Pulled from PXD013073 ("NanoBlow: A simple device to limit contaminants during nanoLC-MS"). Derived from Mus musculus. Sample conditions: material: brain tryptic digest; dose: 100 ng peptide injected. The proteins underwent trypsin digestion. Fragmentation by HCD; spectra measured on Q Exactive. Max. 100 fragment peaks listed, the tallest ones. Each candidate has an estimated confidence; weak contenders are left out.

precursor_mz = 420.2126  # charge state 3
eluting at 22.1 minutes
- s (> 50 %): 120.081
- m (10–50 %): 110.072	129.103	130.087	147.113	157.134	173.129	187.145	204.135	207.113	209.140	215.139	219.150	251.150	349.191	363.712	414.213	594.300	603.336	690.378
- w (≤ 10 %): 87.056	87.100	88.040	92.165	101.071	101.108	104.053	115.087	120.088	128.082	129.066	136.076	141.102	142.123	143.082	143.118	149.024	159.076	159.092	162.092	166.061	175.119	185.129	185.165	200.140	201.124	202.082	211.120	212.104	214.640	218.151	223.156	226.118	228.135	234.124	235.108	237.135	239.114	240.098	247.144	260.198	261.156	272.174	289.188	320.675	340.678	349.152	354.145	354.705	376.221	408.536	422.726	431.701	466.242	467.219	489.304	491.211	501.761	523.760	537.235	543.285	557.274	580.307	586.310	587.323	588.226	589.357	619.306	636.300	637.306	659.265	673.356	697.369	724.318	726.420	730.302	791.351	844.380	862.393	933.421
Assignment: QQASFPGDRPR 90%
Theoretical neutral mass: 1257.6214 Da; Error: -4.3 ppm; Share of listed intensity explained: 26%; Bonds covered: 7 of 10; Order not fixed by the main ion series: P6-D8
What each peak is:
120.081 → Imm-F
414.213 → precursor-H2O+++
349.191 → y6++
501.761 → y9++
175.119 → y1
466.242 → y8++
101.071 → a1
240.098 → b2-NH3
422.726 → y7++
214.640 → y3++
340.678 → y6-NH3++
239.114 → b2-H2O
557.274 → y10-NH3++
272.174 → y2
697.369 → y6
88.040 → Imm-D
Likely interfering peptide: FSNISAAK/2 at m/z 419.23, with y1 147.113, y2 218.151, b2 235.108, y3 289.188, b3 349.152, y4 376.221, y5 489.304, y7 690.378